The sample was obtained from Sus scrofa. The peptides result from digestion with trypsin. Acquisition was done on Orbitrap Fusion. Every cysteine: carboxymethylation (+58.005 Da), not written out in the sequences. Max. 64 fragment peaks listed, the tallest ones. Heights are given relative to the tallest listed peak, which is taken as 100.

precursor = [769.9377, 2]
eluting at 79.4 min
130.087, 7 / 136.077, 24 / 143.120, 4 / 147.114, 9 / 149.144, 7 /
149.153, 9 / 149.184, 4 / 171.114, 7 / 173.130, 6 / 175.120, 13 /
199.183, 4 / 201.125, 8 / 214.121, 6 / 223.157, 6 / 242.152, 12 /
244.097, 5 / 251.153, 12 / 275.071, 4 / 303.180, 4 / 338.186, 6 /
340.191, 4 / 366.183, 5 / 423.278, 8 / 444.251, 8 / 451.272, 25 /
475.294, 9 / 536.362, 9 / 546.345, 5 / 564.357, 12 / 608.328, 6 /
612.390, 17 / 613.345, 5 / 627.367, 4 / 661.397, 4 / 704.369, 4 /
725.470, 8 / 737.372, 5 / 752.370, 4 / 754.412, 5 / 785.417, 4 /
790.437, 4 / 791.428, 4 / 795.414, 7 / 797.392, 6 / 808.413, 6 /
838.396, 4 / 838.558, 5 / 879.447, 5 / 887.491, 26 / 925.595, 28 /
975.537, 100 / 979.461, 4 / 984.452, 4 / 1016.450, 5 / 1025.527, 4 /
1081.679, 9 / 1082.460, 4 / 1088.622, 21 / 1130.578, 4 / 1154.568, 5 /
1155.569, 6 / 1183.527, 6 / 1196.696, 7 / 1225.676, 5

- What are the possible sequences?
  1) LSIHLPLEVAYQR - 0.99

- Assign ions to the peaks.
  175.12 (y1 +R), 303.18 (y2 +Q), 975.54 (y8), 1088.62 (y9 +L), 1225.68 (y10 +H), 613.35 (y10++), 201.13 (b2 +LS), 451.27 (b4 +IH), 564.36 (b5 +L), 546.35 (b5-H2O), 173.13 (a2), 423.28 (a4), 536.36 (a5), 338.19 (internal-SIH), 340.19 (internal-PLE), 136.08 (immonium Y)

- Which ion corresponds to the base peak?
  Peak m/z 975.537 -> y8: the last 8 residues (PLEVAYQR), charge 1+.

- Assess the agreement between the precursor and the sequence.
  The error is -0.5 ppm, given a calculated m/z of 769.9381.

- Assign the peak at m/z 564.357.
  mz=564.357; ion=b5; description=the first 5 residues (LSIHL), charge 1+